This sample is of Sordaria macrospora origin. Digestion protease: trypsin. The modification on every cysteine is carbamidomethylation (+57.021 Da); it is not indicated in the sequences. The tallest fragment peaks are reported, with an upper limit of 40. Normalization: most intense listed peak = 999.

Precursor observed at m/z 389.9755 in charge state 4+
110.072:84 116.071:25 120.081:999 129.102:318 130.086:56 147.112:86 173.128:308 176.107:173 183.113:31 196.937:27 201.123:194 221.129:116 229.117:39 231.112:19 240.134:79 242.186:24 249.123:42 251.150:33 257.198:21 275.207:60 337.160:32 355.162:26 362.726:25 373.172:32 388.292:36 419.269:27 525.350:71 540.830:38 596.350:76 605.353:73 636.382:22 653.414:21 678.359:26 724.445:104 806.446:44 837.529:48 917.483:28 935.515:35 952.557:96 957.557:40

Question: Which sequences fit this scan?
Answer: FTVEKDIAQHIKK (very strong)

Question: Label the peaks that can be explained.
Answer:
120.081: imm F
129.102: y1-H2O
173.128: internal TV-CO
201.123: internal TV
221.129: a2
724.445: y6
952.557: y8
147.112: y1
110.072: imm H
596.350: y10-H2O++
605.353: y10++
525.350: y4
275.207: y2
130.086: y1-NH3
837.529: y7
249.123: b2
229.117: internal VE
540.830: y9++
388.292: y3
251.150: internal HI
337.160: internal AQH
373.172: internal EKD
183.113: internal TV-H2O
419.269: y7++
355.162: internal EKD-H2O
362.726: y6++
242.186: internal IK
636.382: y5-NH3
653.414: y5
257.198: y2-H2O
231.112: b2-H2O

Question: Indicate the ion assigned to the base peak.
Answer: What appears at m/z 120.081 is imm F, namely the immonium ion of phenylalanine.

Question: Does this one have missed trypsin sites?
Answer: Cleavage was missed after K5 and K12, for a total of 2.